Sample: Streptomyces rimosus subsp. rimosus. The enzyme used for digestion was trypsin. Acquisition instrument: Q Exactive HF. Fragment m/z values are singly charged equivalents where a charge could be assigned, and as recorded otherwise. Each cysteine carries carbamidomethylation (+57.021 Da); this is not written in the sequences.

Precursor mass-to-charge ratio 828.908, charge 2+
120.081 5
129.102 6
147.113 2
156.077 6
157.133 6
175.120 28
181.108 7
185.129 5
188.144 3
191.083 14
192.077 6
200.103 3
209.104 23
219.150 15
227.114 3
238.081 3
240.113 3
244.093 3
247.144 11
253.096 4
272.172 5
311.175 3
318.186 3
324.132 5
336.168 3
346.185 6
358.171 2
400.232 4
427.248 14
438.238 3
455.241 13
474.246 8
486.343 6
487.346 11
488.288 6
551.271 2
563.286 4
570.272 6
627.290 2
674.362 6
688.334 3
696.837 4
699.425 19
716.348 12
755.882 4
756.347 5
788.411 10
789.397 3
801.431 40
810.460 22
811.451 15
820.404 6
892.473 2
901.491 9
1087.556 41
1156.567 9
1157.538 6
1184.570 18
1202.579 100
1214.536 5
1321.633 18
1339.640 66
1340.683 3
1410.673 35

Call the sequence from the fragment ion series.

Precursor m/z 828.908 at 2+ works out to 1655.801 Da neutral mass.

y series read C-terminus first; origin at water plus a proton (19.018):
y1 175.120: +156.102 = R
y3 346.185: +171.065 = perhaps G + N (order unknown)
y4 474.246: +128.061 = Q
y6 674.362: +200.116 = perhaps L/I + S, or T + V (order unknown)
y7 788.411: +114.049 = N
y8 901.491: +113.080 = L/I
y? 1087.556: +186.065 = perhaps W, or A + D, or E + G (order unknown)
y? 1202.579: +115.023 = perhaps D
y? 1339.640: +137.061 = H
y? 1410.673: +71.033 = A
Step from the final y ion to the whole peptide (MH+): 246.14 = perhaps F + V (order unknown)

b ions read from the N-terminal end; the starting point is a proton (1.007):
b2 247.144: +246.137 = perhaps F + V (order unknown)
b3 318.186: +71.042 = A
b4 455.241: +137.055 = H
b5 570.272: +115.031 = perhaps D
b6 627.290: +57.018 = G

The complement of y 901.491 lies 129.04 from b 627.290: E

These singly charged ions give only part of the sequence: (246.137 Da)AH(115.031 Da)GELN(200.116 Da)Q(171.065 Da)R. L stands for leucine or isoleucine, which have the same mass.

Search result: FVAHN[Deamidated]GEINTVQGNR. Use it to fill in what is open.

The gap of 246.137 is FV, calculated 246.137.
The gap of 115.031 is N[Deamidated], calculated 115.027.
The gap of 200.116 is TV, calculated 200.116.
The gap of 171.065 is GN, calculated 171.064.
The whole peptide comes to 1655.802 Da, against 1655.801 measured.

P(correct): 99%
Interpreted peaks: 120.081 is F immonium, 175.120 is y1, 181.108 is int AH-CO, 209.104 is int AH, 219.150 is a2, 247.144 is b2, 253.096 is int HN[Deamidated], 318.186 is b3, 324.132 is int AHN[Deamidated], 346.185 is y3, 427.248 is a4, 455.241 is b4, 474.246 is y4, 570.272 is b5, 627.290 is b6, 674.362 is y6, 696.837 is y13-H2O++, 788.411 is y7, 820.404 is parent-NH3++, 901.491 is y8, 1087.556 is y10, 1184.570 is y11-H2O, 1202.579 is y11, 1321.633 is y12-H2O, 1339.640 is y12, 1410.673 is y13